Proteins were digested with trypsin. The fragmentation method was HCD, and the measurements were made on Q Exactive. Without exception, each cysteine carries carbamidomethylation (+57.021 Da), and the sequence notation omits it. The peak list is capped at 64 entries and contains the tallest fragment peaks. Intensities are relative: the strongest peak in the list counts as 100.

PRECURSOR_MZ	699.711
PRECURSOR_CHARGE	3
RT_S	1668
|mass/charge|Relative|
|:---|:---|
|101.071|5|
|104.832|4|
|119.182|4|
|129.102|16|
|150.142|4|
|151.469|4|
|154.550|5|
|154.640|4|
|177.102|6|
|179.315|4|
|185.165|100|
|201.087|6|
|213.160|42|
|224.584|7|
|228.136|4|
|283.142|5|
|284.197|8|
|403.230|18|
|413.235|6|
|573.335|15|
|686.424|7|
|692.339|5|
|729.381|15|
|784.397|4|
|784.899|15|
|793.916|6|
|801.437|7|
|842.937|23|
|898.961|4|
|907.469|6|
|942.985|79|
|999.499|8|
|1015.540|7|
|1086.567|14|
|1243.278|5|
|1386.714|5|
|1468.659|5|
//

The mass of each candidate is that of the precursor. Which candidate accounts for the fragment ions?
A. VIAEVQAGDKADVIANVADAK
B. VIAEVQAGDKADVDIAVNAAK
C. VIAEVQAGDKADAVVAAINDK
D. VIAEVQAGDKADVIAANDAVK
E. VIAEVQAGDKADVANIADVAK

Final answer: B, VIAEVQAGDKADVDIAVNAAK.

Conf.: 0.99
Interpreted peaks: 101.07 -> immonium Q | 129.10 -> y1-H2O | 185.17 -> a2 | 201.09 -> internal-AE | 213.16 -> b2 | 284.20 -> b3 | 403.23 -> y4 | 413.24 -> b4 | 573.34 -> y6 | 686.42 -> y7 | 729.38 -> y15 2+ | 784.40 -> y16-H2O 2+ | 784.90 -> y16-NH3 2+ | 801.44 -> y8 | 842.94 -> y17 2+ | 898.96 -> y18-NH3 2+ | 907.47 -> y18 2+ | 942.99 -> y19 2+ | 1015.54 -> y10 | 1086.57 -> y11 | 1386.71 -> y14